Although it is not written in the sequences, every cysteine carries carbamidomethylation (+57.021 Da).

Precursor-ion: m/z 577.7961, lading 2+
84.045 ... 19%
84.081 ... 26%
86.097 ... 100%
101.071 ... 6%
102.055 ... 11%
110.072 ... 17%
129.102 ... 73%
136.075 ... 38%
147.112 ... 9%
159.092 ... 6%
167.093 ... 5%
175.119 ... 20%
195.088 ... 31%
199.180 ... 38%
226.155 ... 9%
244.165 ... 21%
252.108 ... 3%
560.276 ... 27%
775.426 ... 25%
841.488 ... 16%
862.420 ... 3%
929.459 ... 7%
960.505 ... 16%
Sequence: GHGQPWVFAR - 0.90
Elemental formula: C54H75N17O12
Theoretical neutral mass: 1153.5781 Da
Error: -0.4 ppm
Intensity explained: 28%
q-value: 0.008
Order not fixed by the main ion series: G1-H2, P5-A9
Assigned peaks:
84.045	imm. Q-17
101.071	imm. Q
110.072	imm. H
159.092	imm. W
167.093	a2
175.119	y1
195.088	b2
252.108	b3
775.426	y6
960.505	y8

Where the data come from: The biological source of the sample is Pseudomonas putida KT2440. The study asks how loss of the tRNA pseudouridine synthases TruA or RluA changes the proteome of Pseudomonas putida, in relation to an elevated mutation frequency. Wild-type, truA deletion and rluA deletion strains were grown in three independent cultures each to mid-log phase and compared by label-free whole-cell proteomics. Sample conditions: strain: PaW85 (KT2440 isogenic); material: whole cells; genotype: wild type; medium: M9 glucose + casamino acids; time: mid-log phase. The sample was digested using trypsin. The spectra were recorded on LTQ Orbitrap XL.